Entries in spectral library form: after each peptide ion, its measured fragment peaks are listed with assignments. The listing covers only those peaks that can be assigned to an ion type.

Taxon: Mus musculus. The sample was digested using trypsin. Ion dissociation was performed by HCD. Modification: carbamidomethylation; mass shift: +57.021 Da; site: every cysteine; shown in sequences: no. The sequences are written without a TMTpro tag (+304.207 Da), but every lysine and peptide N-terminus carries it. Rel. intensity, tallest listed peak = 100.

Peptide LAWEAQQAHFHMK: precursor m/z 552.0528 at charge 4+
120.081 | 34 [F immonium]
159.092 | 100 [W immonium]
305.214 | 26 [tag ion]
390.303 | 9 [a(1)]
418.298 | 37 [b(1)]
451.320 | 86 [y(1)]
489.336 | 98 [b(2)]
502.277 | 14 [y(5) 2+]
537.796 | 15 [y(6) 2+]
582.360 | 19 [y(2)]
593.312 | 15 [y(7)-NH3 2+]
601.824 | 12 [y(7) 2+]
647.419 | 8 [a(3)]
657.343 | 22 [y(8)-NH3 2+]
665.852 | 11 [y(8) 2+]
675.410 | 46 [b(3)]
701.371 | 38 [y(9) 2+]
719.418 | 30 [y(3)]
756.886 | 12 [y(10)-H2O 2+]
765.896 | 7 [y(10) 2+]
804.455 | 24 [b(4)]
866.488 | 10 [y(4)]
How sure: 0.99

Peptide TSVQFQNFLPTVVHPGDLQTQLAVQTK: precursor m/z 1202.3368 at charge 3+
120.081 | 26 [F immonium]
235.119 | 12 [int HP]
270.109 | 15 [int PGD]
276.134 | 10 [int QF]
280.166 | 14 [int PTV-H2O]
298.176 | 14 [int PTV]
305.215 | 13 [tag ion]
406.262 | 28 [b(1)]
451.320 | 40 [y(1)]
493.294 | 24 [b(2)]
511.252 | 12 [int PGDLQ]
534.306 | 11 [int PTVVH]
552.367 | 51 [y(2)]
564.369 | 10 [a(3)]
592.362 | 35 [b(3)]
663.401 | 13 [y(3)-NH3]
680.425 | 52 [y(3)]
720.421 | 79 [b(4)]
779.494 | 49 [y(4)]
850.530 | 53 [y(5)]
851.987 | 14 [y(13) 2+]
852.482 | 22 [y(13) 2+ 13C]
867.489 | 41 [b(5)]
952.024 | 10 [b(14) 2+]
952.523 | 20 [b(14) 2+ 13C]
963.615 | 22 [y(6)]
995.546 | 35 [b(6)]
1091.674 | 14 [y(7)]
1109.591 | 27 [b(7)]
1118.629 | 19 [y(18) 2+]
1119.136 | 37 [y(18) 2+ 13C]
1192.722 | 17 [y(8)]
1228.666 | 10 [a(8)]
1256.659 | 55 [b(8)]
1369.744 | 100 [b(9)]
1433.870 | 20 [y(10)]
1666.905 | 10 [b(12)]
1685.937 | 12 [y(13)-NH3]
1702.963 | 64 [y(13)]
1703.970 | 75 [y(13) 13C]
1765.986 | 14 [b(13)]
1766.988 | 23 [b(13) 13C]
1840.023 | 11 [y(14)]
How sure: 0.99

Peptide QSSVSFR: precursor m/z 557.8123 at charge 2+
112.087 | 15 [R-NH3 immonium]
120.081 | 39 [F immonium]
158.092 | 29 [y(1)-NH3]
175.119 | 100 [y(1)]
305.161 | 26 [y(2)-NH3]
305.215 | 8 [tag ion]
322.187 | 16 [y(2)]
392.192 | 20 [y(3)-NH3]
405.278 | 9 [a(1)]
409.219 | 12 [y(3)]
433.272 | 21 [b(1)]
508.287 | 9 [y(4)]
520.306 | 17 [b(2)]
548.807 | 19 [precursor-H2O 2+]
579.343 | 5 [a(3)]
589.327 | 18 [b(3)-H2O]
595.319 | 14 [y(5)]
607.337 | 49 [b(3)]
678.411 | 11 [a(4)]
682.351 | 25 [y(6)]
688.397 | 8 [b(4)-H2O]
706.405 | 34 [b(4)]
775.427 | 24 [b(5)-H2O]
793.437 | 47 [b(5)]
How sure: 0.99